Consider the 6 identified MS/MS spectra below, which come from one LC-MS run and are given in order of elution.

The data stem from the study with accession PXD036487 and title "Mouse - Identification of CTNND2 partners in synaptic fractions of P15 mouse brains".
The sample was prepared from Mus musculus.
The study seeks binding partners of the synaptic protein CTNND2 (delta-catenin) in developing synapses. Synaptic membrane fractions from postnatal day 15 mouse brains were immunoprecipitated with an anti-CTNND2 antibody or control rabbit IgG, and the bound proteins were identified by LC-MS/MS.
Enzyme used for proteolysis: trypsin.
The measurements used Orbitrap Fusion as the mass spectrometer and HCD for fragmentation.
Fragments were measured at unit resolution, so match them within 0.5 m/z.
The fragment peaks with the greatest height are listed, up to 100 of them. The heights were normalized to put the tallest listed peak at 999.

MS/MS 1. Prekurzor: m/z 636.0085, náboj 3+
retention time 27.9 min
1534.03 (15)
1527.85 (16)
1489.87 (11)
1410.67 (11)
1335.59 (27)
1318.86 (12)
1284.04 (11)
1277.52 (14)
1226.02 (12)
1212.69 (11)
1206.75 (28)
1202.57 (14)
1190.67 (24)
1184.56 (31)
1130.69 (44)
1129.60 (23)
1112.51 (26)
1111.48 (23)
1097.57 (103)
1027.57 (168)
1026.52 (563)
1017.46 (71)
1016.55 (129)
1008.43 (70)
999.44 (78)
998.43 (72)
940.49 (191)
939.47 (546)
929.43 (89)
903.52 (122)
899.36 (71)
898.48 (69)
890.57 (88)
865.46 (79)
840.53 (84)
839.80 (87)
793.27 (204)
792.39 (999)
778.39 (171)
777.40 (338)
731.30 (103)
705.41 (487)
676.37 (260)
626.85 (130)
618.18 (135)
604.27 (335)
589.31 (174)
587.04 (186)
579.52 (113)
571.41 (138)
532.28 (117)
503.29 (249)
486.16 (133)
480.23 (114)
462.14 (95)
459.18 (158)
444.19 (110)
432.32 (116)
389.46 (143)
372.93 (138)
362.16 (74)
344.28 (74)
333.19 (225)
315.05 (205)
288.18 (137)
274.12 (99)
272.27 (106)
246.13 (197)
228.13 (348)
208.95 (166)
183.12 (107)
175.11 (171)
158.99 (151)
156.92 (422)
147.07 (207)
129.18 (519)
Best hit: KVTELENDSLTSGGLKSK - 99%
Backbone bonds with an ion: 11 of 17
Peak assignments: y1 147.07 | y3 362.16 | y5 532.28 | y6 589.31 | y7 676.37 | y8 777.40 | y8++ 389.46 | y9 890.57 | y12 1206.75 | y12++ 604.27 | y13 1335.59 | y16++ 839.80 | b2 228.13 | b5 571.41 | b8 929.43 | b9 1016.55 | b10 1129.60 | y1-H2O 129.18 | y3-H2O 344.28 | y10-H2O++ 480.23 | b9-H2O 998.43 | b9-NH3 999.44 | b10-H2O 1111.48 | b10-NH3 1112.51 | y8 isotope 778.39 | b9 isotope 1017.46

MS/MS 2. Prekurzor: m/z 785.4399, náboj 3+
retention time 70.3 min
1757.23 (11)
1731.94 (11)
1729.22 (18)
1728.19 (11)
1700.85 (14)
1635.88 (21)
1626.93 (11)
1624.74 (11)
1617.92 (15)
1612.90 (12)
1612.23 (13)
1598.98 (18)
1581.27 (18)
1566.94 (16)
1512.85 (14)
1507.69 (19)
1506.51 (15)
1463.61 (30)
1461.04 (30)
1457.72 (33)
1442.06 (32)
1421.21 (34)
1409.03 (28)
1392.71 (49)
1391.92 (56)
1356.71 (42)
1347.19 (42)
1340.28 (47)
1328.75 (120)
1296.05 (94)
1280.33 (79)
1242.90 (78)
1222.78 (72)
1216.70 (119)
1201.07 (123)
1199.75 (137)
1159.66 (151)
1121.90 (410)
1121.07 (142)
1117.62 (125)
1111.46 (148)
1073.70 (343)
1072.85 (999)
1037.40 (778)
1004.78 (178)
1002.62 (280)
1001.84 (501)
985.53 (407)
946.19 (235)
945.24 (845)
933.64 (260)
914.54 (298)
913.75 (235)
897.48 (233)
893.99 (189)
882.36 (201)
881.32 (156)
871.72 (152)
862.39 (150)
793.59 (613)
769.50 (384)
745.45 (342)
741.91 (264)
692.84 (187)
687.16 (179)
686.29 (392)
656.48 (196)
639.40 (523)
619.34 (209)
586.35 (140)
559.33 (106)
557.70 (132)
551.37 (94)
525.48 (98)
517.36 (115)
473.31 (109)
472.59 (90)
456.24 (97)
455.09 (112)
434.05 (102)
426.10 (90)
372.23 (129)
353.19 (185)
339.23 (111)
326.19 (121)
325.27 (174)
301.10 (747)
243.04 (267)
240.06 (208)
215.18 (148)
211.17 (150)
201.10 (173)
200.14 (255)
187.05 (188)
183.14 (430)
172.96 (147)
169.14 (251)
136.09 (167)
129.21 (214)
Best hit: LPAAIFRPPPGPGLGNLGAGQTPR - 99%
Backbone bonds with an ion: 13 of 23
Peak assignments: y7 686.29 | y9 913.75 | y13++ 619.34 | y15 1391.92 | y17++ 793.59 | y18++ 871.72 | y19++ 945.24 | y20++ 1001.84 | y21++ 1037.40 | y22++ 1072.85 | y23++ 1121.07 | b2 211.17 | b4 353.19 | b7 769.50 | b8++ 434.05 | b11 1117.62 | b11++ 559.33 | b14++ 692.84 | b15 1442.06 | a2 183.14 | a4 325.27 | y7 isotope 687.16

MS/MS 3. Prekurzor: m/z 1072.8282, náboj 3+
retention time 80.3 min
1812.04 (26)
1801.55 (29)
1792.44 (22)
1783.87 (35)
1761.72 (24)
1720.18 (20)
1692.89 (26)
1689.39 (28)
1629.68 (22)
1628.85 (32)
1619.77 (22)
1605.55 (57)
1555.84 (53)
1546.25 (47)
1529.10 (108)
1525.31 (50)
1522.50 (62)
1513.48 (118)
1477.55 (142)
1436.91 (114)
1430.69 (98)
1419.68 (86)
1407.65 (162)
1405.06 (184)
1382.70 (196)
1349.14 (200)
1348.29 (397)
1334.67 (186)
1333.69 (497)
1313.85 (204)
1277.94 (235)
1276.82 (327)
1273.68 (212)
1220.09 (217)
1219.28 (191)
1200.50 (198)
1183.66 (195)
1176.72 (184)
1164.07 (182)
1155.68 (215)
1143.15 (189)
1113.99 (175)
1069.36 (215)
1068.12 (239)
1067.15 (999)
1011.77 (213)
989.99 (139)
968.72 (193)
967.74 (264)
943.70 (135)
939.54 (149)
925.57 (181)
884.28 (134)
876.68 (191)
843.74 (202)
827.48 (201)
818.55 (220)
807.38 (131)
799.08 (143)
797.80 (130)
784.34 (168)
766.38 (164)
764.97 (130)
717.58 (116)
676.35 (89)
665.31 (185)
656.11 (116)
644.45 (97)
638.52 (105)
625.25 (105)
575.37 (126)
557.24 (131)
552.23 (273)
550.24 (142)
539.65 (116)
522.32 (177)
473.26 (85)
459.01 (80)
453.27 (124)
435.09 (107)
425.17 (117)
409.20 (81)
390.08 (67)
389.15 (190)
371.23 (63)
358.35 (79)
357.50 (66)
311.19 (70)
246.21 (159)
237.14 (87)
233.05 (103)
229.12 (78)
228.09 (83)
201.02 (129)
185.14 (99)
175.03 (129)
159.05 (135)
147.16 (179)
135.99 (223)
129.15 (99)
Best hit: EGEHVIDQGDDGDNFYVIDRGTFDIYVK - 99%
Backbone bonds with an ion: 12 of 27
Peak assignments: y1 147.16 | y2 246.21 | y3 409.20 | y4 522.32 | y6 784.34 | y15++ 925.57 | y17++ 1011.77 | y21++ 1219.28 | y22++ 1276.82 | y24++ 1382.70 | b4 453.27 | b5 552.23 | b6 665.31 | b15 1628.85 | b24++ 1348.29 | b25++ 1405.06 | y1-H2O 129.15 | y2-H2O 228.09 | y6-H2O 766.38 | b4-H2O 435.09 | a2 159.05 | a4 425.17 | precursor-H2O+++ 1067.15 | imm Y 135.99 | b15 isotope 1629.68

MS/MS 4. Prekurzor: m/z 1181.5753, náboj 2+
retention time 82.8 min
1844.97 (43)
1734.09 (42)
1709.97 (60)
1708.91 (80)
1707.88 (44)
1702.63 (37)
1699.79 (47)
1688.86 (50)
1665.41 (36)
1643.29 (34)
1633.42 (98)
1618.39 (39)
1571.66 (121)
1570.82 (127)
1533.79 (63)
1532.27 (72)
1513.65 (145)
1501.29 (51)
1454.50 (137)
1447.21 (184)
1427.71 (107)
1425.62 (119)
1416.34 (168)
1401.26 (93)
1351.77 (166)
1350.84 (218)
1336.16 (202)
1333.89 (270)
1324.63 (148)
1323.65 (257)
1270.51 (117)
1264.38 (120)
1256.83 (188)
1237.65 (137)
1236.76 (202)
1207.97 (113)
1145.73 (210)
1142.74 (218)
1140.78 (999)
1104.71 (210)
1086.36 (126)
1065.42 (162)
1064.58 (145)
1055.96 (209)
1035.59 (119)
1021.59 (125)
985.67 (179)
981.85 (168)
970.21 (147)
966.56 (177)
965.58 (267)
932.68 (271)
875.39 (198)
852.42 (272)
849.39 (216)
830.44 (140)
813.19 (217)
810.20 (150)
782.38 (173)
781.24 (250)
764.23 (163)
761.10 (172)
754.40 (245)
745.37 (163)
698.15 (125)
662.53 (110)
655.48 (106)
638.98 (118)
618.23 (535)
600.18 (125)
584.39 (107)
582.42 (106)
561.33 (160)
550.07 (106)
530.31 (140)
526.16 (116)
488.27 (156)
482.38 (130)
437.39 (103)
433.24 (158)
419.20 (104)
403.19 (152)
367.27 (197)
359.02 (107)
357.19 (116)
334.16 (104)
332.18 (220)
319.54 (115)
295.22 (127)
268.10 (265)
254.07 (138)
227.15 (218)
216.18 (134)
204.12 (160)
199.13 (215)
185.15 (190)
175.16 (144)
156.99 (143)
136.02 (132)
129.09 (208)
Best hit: LIEGCFEGYNATVLAYGQTGAGK - 99%
Backbone bonds with an ion: 15 of 22
Peak assignments: y2 204.12 | y4 332.18 | y5 433.24 | y6 561.33 | y7 618.23 | y8 781.24 | y9 852.42 | y10 965.58 | y11 1064.58 | y13 1236.76 | y14 1350.84 | y15 1513.65 | y16 1570.82 | y17 1699.79 | b2 227.15 | b8 849.39 | y1-H2O 129.09 | a2 199.13 | a5 488.27 | a7 or y8-NH3 764.23 | imm Y 136.02 | y10 isotope 966.56 | y13 isotope 1237.65 | y14 isotope 1351.77 | y16 isotope 1571.66

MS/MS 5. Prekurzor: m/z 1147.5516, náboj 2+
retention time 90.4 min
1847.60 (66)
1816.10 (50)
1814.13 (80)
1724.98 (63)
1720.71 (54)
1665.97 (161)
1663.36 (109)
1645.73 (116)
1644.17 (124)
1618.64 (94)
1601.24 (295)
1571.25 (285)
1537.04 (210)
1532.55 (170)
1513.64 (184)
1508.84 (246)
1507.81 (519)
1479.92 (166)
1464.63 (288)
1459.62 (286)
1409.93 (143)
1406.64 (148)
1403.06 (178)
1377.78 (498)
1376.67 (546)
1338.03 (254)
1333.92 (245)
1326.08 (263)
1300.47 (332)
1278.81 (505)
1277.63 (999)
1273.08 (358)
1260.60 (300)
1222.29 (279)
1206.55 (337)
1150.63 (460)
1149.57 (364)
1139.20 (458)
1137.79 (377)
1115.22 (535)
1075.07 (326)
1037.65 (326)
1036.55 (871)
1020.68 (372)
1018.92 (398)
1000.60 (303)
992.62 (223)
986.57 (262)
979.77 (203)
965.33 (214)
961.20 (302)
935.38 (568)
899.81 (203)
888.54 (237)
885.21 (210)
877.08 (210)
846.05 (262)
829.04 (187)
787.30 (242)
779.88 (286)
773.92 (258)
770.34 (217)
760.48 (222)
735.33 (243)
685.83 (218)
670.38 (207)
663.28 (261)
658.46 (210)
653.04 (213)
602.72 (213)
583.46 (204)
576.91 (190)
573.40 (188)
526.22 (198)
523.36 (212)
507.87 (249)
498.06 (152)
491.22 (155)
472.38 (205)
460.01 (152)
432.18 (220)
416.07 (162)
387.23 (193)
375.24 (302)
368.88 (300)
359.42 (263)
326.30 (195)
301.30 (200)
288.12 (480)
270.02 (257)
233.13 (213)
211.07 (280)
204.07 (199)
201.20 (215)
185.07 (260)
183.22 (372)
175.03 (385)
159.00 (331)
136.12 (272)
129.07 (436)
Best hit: SSIVEDGVMVQITAENMDSLR - 98%
Backbone bonds with an ion: 9 of 20
Peak assignments: y3 375.24 | y6 735.33 | y8 935.38 | y9 1036.55 | y10 1149.57 | y11 1277.63 | y12 1376.67 | y13 1507.81 | b4 387.23 | b8 787.30 | y11-NH3 1260.60 | b7-H2O 670.38 | b2 or y1 175.03 | b3 or y2 288.12 | y9 isotope 1037.65 | y11 isotope 1278.81 | y12 isotope 1377.78 | y13 isotope 1508.84

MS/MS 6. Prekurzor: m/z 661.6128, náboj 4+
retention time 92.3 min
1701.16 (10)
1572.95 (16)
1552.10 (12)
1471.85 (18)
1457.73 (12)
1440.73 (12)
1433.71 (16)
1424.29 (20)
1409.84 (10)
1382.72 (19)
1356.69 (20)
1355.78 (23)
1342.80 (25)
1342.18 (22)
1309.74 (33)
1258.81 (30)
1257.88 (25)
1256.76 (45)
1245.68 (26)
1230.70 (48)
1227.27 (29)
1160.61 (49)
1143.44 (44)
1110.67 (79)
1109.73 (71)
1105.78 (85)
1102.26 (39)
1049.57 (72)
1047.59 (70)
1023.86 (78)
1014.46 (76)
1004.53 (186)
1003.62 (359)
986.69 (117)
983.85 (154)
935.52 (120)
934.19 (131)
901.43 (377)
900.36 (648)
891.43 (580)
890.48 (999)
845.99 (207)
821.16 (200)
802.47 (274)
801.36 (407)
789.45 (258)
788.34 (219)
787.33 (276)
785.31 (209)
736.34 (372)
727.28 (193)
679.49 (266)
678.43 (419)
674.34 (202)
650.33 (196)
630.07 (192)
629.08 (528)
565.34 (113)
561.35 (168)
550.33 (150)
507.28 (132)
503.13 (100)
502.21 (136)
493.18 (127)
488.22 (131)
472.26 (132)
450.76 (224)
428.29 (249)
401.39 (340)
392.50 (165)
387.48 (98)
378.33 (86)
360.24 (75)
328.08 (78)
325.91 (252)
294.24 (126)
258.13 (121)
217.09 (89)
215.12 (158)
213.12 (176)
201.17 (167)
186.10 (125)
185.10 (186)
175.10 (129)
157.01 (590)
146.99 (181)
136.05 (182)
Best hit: ASRYSIPDLAVDVEQVIGLEKVNK - 99%
Backbone bonds with an ion: 15 of 23
Peak assignments: y1 146.99 | y3 360.24 | y4 488.22 | y7 787.33 | y8 900.36 | y8++ 450.76 | y11 1256.76 | y11++ 629.08 | y12 1355.78 | y13++ 736.34 | y14++ 785.31 | y15++ 821.16 | y17++ 935.52 | y18++ 983.85 | b5 565.34 | b8 890.48 | b9 1003.62 | b9++ 502.21 | b19++ 1014.46 | y10-H2O 1109.73 | y10-NH3 1110.67 | a6 or y18-H2O+++ 650.33 | b6 or y12++ 678.43 | imm Y 136.05 | b8 isotope 891.43 | y8 isotope 901.43 | b9 isotope 1004.53 | y11 isotope 1257.88 | y12 isotope 1356.69